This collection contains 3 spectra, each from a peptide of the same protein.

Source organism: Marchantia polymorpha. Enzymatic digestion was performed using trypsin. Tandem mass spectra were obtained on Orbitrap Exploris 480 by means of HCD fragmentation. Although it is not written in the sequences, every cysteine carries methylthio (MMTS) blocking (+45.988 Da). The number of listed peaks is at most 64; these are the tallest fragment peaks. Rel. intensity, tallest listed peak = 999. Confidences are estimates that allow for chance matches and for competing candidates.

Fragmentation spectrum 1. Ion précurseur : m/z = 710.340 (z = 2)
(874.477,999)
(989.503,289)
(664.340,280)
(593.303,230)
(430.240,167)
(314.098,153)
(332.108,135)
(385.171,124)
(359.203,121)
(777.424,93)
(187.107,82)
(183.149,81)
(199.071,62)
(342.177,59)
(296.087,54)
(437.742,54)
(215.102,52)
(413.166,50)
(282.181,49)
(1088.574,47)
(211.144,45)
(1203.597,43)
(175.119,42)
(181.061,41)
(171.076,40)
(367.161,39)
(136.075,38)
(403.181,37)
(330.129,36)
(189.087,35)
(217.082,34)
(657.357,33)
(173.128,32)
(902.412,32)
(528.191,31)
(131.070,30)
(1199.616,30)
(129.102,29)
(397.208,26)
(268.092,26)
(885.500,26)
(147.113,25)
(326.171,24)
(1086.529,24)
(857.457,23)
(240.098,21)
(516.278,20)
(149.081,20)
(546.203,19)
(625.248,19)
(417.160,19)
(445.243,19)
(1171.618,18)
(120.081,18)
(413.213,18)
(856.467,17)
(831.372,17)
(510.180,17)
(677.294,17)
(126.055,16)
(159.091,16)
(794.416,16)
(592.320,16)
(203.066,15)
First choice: ESDVDPLAYAPSR, near certain
Assignments:
175.119  y1
359.203  y3
430.240  y4
593.303  y5
664.340  y6
777.424  y7
874.477  y8
437.742  y8++
989.503  y9
1088.574  y10
1203.597  y11
217.082  b2
332.108  b3
546.203  b5
342.177  y3-NH3
413.213  y4-NH3
856.467  y8-H2O
857.457  y8-NH3
199.071  b2-H2O
314.098  b3-H2O
413.166  b4-H2O
528.191  b5-H2O
625.248  b6-H2O
189.087  a2
183.149  int. PL-CO
187.107  int. DV-CO
203.066  int. SD
211.144  int. PL
215.102  int. DV
282.181  int. PLA
326.171  int. DPL
330.129  int. DVD
397.208  int. DPLA
417.160  int. SDVD
445.243  int. PLAY
516.278  int. PLAYA
136.075  immonium Y

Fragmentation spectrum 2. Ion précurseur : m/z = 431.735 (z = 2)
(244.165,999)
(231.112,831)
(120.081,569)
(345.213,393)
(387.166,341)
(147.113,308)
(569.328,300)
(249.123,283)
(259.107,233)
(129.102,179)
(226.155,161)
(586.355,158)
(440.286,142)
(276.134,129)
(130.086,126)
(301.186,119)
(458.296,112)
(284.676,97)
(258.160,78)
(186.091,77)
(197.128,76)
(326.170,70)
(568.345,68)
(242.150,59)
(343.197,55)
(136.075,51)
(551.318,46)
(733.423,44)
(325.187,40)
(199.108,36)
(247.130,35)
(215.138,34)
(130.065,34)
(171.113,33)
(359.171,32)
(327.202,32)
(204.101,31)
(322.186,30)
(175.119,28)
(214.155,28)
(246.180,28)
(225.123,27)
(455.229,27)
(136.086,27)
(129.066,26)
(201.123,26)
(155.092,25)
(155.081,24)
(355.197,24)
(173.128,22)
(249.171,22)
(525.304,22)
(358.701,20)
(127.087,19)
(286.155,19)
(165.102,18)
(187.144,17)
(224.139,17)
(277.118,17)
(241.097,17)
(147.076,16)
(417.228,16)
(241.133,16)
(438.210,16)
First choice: EFQLTPK, near certain
Assignments:
147.113  y1
244.165  y2
345.213  y3
458.296  y4
586.355  y5
733.423  y6
277.118  b2
129.102  y1-H2O
130.086  y1-NH3
226.155  y2-H2O
327.202  y3-H2O
440.286  y4-H2O
568.345  y5-H2O
569.328  y5-NH3
284.676  y5-H2O++
358.701  y6-NH3++
259.107  b2-H2O
387.166  b3-H2O
249.123  a2
171.113  int. TP-CO
187.144  int. LT-CO
197.128  int. LT-H2O
199.108  int. TP
214.155  int. QL-CO
215.138  int. LT
242.150  int. QL
276.134  int. FQ
325.187  int. QLT-H2O
343.197  int. QLT
120.081  immonium F

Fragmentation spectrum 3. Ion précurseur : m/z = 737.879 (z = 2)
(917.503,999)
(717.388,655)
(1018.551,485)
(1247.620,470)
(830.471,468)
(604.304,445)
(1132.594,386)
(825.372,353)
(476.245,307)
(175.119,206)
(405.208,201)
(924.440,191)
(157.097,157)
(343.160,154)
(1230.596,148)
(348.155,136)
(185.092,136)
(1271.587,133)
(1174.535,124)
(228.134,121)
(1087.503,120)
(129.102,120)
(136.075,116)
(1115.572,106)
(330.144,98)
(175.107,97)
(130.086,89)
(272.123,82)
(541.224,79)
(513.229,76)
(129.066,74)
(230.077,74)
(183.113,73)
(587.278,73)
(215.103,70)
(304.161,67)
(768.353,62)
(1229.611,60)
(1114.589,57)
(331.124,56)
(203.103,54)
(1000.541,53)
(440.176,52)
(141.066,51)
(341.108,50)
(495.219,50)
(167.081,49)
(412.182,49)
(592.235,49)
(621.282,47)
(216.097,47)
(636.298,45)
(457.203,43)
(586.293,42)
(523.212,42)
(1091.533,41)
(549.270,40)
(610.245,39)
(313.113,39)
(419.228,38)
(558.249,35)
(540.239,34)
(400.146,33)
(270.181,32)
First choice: AGVDNTSLLQATER, near certain
Assignments:
175.119  y1
304.161  y2
405.208  y3
476.245  y4
604.304  y5
717.388  y6
830.471  y7
917.503  y8
1018.551  y9
1132.594  y10
1247.620  y11
129.066  b2
228.134  b3
343.160  b4
457.203  b5
558.249  b6
586.293  y5-H2O
587.278  y5-NH3
1000.541  y9-H2O
1114.589  y10-H2O
1115.572  y10-NH3
1229.611  y11-H2O
1230.596  y11-NH3
440.176  b5-NH3
540.239  b6-H2O
541.224  b6-NH3
129.102  int. GV-CO
157.097  int. GV
215.103  int. VD
216.097  int. NT
230.077  int. DN
272.123  int. GVD
313.113  int. DNT-H2O
331.124  int. DNT
Likely interfering peptide: TTPSYVGFTDTER, 2+, precursor 737.35. Ions: b2 203.103, y5 621.282, y6 768.353, y7 825.372, y8 924.440, y9 1087.503, y10 1174.535, y11 1271.587

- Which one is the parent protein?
  Clp R domain-containing protein (AXG93_2528s1600, A0A176WPN8).

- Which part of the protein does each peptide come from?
  AGVDNTSLLQATER (159-172), EFQLTPK (234-240), ESDVDPLAYAPSR (994-1006).

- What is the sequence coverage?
  A total of 34 of 1006 residues (3%).